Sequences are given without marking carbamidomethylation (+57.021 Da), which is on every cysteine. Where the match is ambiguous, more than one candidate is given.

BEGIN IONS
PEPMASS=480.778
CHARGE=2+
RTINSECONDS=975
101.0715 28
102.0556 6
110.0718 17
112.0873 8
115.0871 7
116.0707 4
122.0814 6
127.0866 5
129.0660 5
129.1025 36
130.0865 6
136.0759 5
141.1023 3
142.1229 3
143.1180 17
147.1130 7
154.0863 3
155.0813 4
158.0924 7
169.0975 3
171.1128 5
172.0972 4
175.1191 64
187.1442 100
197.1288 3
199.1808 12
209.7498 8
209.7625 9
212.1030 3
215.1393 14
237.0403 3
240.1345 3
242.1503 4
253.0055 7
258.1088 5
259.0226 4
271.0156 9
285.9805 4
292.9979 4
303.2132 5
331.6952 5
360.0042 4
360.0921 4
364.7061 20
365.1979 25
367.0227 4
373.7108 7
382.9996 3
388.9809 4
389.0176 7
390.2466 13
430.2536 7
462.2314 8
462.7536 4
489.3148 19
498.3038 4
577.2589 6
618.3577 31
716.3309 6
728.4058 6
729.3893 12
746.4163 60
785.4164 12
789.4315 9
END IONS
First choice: TLQEVSKR
Certainty: 0.99
PTMs: none
Elemental formula: C40H73N13O14
Bonds covered: 7 of 7
Measured neutral mass: 959.541 Da
Explained peaks: imm(Q) at 101.0715, imm(E) at 102.0556, imm(R-NH3) at 112.0873, y1-NH3+ at 158.0924, y1+ at 175.1191, a2+ at 187.1442, b2-H2O+ at 197.1288, b2+ at 215.1393, internal-LQ at 242.1503, internal-QE at 258.1088, y2+ at 303.2132, y6-H2O++ at 364.7061, y6-NH3++ at 365.1979, y6++ at 373.7108, y3+ at 390.2466, y7++ at 430.2536, y4+ at 489.3148, y5+ at 618.3577, y6-H2O+ at 728.4058, y6-NH3+ at 729.3893, y6+ at 746.4163

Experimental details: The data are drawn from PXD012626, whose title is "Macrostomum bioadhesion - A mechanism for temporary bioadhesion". The sample was sourced from Macrostomum lignano. The sample: strain: DV1. The protease used was trypsin. Fragment spectra were generated by HCD and measured on Q Exactive.